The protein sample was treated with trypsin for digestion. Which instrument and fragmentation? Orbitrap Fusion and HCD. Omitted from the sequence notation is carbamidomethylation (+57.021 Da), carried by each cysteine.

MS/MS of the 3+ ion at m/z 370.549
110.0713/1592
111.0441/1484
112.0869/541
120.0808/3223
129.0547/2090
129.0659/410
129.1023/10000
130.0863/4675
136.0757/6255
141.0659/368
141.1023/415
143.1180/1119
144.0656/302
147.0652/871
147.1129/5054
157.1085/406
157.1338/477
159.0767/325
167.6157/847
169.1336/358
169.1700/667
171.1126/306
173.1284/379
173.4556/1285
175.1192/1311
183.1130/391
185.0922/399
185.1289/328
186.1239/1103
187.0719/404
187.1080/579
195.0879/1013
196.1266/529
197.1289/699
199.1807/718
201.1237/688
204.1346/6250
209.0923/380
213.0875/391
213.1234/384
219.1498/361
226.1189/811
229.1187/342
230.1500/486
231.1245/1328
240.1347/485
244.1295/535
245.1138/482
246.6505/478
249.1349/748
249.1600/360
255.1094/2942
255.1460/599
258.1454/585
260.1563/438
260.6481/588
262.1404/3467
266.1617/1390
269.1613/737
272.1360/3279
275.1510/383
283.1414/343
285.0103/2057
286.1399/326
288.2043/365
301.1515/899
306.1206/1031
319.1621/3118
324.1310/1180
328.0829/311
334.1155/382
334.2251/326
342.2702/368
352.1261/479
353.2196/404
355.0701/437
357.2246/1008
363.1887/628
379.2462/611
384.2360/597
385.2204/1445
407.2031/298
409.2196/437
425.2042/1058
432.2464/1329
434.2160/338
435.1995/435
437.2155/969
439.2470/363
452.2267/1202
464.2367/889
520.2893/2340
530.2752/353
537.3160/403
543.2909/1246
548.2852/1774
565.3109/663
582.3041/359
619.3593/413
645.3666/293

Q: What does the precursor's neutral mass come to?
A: In daltons, 1108.625, from (m/z − 1.00728) × 3.

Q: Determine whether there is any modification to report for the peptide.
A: Yes, modified as follows: deamidation on N8.

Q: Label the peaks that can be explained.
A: y1 (147.1129), y2 (204.1346), y3 (319.1621), y4 (432.2464), b2 (266.1617), b4 (452.2267), b5 (565.3109), y1-H2O (129.1023), y1-NH3 (130.0863), y2-H2O (186.1239), y2-NH3 (187.1080), y3-H2O (301.1515), b2-NH3 (249.1349), b4-H2O (434.2160), b4-NH3 (435.1995), b5-NH3 (548.2852), a5 (537.3160), int(LN(deam)G) (286.1399), int(HGE-H2O) (306.1206), int(HGE) (324.1310), int(HGEI) (437.2155), immonium H (110.0713)

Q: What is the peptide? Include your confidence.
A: KHGEIILN(deam)GK (99%)